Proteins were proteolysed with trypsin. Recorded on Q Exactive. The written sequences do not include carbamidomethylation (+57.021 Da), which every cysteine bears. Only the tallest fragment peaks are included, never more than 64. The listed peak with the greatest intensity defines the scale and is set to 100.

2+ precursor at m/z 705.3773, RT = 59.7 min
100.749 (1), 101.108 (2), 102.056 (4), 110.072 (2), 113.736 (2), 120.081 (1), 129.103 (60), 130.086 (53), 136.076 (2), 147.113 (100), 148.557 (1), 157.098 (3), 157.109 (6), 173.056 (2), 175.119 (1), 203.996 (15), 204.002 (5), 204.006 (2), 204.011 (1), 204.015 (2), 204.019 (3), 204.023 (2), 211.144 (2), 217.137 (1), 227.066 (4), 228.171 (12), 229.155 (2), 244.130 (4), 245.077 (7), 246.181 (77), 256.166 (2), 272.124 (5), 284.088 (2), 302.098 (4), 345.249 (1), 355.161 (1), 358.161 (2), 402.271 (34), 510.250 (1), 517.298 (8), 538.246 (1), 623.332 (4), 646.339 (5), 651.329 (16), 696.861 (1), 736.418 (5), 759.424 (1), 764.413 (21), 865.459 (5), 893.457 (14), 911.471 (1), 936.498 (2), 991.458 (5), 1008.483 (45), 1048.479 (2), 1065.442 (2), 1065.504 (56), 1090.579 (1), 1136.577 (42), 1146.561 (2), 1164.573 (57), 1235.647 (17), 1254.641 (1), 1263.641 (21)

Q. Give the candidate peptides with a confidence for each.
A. RYSMLIEDGVVK [0.99]

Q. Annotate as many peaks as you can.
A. 101.108 [imm K], 102.056 [imm E], 129.103 [y1-H2O], 130.086 [y1-NH3], 136.076 [imm Y], 147.113 [y1], 157.098 [internal GV], 173.056 [internal DG], 227.066 [internal ED-H2O], 228.171 [y2-H2O], 229.155 [y2-NH3], 245.077 [internal ED], 246.181 [y2], 256.166 [internal GVV], 272.124 [internal DGV], 284.088 [internal EDG-H2O], 302.098 [internal EDG], 345.249 [y3], 358.161 [internal IED], 402.271 [y4], 510.250 [a4], 517.298 [y5], 538.246 [b4], 623.332 [a5], 646.339 [y6], 651.329 [b5], 696.861 [parent-NH3^2+], 736.418 [a6], 759.424 [y7], 764.413 [b6], 865.459 [a7], 893.457 [b7], 991.458 [b8-NH3], 1008.483 [b8], 1048.479 [b9-NH3], 1065.504 [b9], 1090.579 [y10], 1136.577 [a10], 1146.561 [b10-H2O], 1164.573 [b10], 1235.647 [a11], 1263.641 [b11]

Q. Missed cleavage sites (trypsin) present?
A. 1 skipped, after R1.

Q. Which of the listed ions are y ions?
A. y1, y2, y3, y4, y5, y6, y7 and y10.

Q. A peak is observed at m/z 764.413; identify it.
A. At m/z 764.413: b6, corresponding to the first 6 residues (RYSMLI), charge 1+.

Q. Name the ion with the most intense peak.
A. m/z 147.113 represents y1, namely the last residue (K), charge 1+.